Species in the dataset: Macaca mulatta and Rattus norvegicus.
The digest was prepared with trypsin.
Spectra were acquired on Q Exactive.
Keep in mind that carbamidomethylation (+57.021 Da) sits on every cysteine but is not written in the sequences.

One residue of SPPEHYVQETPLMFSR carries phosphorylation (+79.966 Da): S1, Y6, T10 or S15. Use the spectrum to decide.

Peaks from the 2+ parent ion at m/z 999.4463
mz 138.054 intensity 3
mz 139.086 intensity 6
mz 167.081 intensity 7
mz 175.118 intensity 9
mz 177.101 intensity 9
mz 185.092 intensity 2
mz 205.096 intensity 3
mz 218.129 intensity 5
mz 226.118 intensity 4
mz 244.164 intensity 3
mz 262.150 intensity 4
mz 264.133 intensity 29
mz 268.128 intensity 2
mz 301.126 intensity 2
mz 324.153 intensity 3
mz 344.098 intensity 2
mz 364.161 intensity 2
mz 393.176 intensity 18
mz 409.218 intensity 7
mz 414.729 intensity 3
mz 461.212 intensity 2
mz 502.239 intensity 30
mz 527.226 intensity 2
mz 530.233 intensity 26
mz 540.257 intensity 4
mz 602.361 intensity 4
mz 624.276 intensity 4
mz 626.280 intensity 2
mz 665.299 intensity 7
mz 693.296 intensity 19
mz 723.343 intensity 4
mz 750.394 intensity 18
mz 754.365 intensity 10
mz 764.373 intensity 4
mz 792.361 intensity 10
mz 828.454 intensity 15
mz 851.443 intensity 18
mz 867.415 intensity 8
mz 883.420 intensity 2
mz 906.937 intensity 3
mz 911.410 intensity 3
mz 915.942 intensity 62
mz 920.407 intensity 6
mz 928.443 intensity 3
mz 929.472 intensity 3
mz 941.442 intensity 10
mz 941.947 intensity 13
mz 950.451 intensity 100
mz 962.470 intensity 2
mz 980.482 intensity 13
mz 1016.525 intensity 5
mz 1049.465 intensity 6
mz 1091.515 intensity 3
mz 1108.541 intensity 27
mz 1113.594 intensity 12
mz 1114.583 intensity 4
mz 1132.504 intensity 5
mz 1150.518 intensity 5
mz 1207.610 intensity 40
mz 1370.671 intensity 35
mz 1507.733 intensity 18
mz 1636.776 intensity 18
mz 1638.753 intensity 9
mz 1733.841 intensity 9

The ions y(15)(2+) at 915.942, y(11) at 1370.671 and y(13) at 1636.776 fit S1 and not Y6. The site that agrees with y(15)(2+) at 915.942, y(10) at 1207.610 and y(11) at 1370.671 is S1 and not T10. The ion evidence from y(15)(2+) at 915.942, y(10) at 1207.610 and y(11) at 1370.671 matches a modified S1 and not a modification on S15. The site of modification is S1; the peptide is S[+79.9663]PPEHYVQETPLMFSR.

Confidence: 99%
Assignments: 950.45 precursor-H3PO4(2+), 915.94 y(15)(2+), 1207.61 y(10), 1370.67 y(11), 264.13 b(3)-H3PO4, 1108.54 y(9), 530.23 b(5)-H3PO4, 693.30 b(6)-H3PO4, 851.44 y(7), 393.18 b(4)-H3PO4, 1636.78 y(13), 1507.73 y(12), 750.39 y(6), 980.48 y(8), 792.36 b(7)-H3PO4, 754.37 y(12)(2+), 175.12 y(1), 1638.75 b(14)-H3PO4, 867.42 y(14)(2+), 167.08 b(2)-H3PO4, 409.22 y(3), 1049.47 b(9)-H3PO4, 1150.52 b(10)-H3PO4, 262.15 y(2), 723.34 int. PPEHYV, 540.26 y(4), 624.28 int. PPEHY, 1091.52 y(9)-NH3, 324.15 int. PPE, 906.94 y(15)-H2O(2+), 461.21 int. PPEH, 301.13 int. HY, 962.47 y(8)-H2O, 364.16 int. PEH, 344.10 b(3)-H2O, 527.23 int. PEHY